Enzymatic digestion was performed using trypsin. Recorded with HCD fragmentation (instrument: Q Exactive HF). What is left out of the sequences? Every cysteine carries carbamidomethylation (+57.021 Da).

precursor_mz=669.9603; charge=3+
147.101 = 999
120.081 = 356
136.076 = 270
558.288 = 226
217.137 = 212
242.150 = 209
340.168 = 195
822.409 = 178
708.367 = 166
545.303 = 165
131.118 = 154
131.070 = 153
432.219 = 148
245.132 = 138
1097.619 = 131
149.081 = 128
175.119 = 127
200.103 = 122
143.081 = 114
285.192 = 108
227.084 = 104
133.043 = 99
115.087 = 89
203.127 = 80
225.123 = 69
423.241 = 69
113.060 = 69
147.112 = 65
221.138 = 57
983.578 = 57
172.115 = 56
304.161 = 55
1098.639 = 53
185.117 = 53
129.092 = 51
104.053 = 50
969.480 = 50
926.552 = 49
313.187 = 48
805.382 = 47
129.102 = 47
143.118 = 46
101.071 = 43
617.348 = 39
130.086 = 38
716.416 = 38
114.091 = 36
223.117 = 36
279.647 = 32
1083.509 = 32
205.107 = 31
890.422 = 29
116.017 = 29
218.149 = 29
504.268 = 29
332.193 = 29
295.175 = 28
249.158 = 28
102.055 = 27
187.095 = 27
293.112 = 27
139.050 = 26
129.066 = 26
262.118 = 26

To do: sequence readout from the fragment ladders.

The 3+ precursor at m/z 669.9603 corresponds to a neutral mass of 2006.859 Da.

With water plus a proton (19.018) as the starting point, the y ladder from the C-terminus reads:
y1 175.119: +156.101 = R
y2 304.161: +129.042 = E
y3 432.219: +128.058 = Q
y4 545.303: +113.084 = L/I
y5 708.367: +163.064 = Y
y6 822.409: +114.042 = N
y7 969.480: +147.071 = F
The whole peptide (MH+) lies 1038.39 above the last y ion, matching an unresolved gap

In the b series, reading runs from the N-terminus and begins at a proton (1.007):
b2 143.081: +142.074 = possibly A + A
b3 200.103: +57.022 = G
b4 313.187: +113.084 = L/I

Given the precursor mass, the b ion at 313.187 and the y ion at 969.480 break bonds that are 726.21 apart: an unresolved gap

Result: (142.074 Da)GL(726.21 Da)FNYLQER, incomplete where a mass is shown. I and L are not distinguished.

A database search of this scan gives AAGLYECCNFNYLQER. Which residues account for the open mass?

Gap 142.074 -> AA (142.074)
Gap 726.21 -> YEC(cam)C(cam)N (726.210)
Peptide mass: 2006.861 Da (calculated).

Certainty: very strong
Marked peaks: 101.07 is immonium Q, 102.06 is immonium E, 115.09 is a2, 120.08 is immonium F, 133.04 is immonium C(cam), 136.08 is immonium Y, 143.08 is b2, 175.12 is y1, 200.10 is b3, 242.15 is int AGL, 285.19 is a4, 295.18 is b4-18, 304.16 is y2, 313.19 is b4, 432.22 is y3, 545.30 is y4, 708.37 is y5, 805.38 is y6-17, 822.41 is y6, 969.48 is y7